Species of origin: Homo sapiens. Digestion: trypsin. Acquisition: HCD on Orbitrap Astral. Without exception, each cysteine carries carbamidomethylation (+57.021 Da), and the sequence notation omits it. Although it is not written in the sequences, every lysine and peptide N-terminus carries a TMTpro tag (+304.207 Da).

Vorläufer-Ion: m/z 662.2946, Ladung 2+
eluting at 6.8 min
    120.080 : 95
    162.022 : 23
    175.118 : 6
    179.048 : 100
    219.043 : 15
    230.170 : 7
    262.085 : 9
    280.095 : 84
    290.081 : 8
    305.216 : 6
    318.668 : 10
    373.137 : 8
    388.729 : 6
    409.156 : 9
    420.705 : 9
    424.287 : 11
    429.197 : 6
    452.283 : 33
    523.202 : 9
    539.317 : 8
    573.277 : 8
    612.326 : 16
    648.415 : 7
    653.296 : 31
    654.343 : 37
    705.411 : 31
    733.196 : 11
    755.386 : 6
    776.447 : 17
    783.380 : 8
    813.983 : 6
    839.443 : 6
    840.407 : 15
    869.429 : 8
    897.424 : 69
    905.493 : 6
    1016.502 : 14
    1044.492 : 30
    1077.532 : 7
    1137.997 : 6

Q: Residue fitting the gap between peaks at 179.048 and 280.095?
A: For a gap of 101.047, the match is threonine (T), with residue mass 101.048.

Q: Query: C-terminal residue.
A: Residue: cysteine (C).

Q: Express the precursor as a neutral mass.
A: Neutral mass = 2 × (m/z − 1.00728) = 1322.575 Da.

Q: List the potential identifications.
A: FSDEGGFTC
How sure: very strong, 99%

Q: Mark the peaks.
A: Imm-F 120.080, y1 179.048, y2-H2O 262.085, y2 280.095, intact tag 305.216, y3-H2O 409.156, a1 424.287, b1 452.283, y5-H2O 523.202, b2 539.317, parent-H2O²⁺ 653.296, b3 654.343, a4 755.386, b4 783.380, b5 840.407, a6 869.429, b6 897.424, a7 1016.502, b7 1044.492

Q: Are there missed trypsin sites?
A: Missed sites: 0.

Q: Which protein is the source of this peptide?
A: Myelin-oligodendrocyte glycoprotein (MOG, Q16653), residues 119 to 127.

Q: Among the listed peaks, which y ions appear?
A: y1 and y2.

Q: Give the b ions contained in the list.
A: b1, b2, b3, b4, b5, b6 and b7.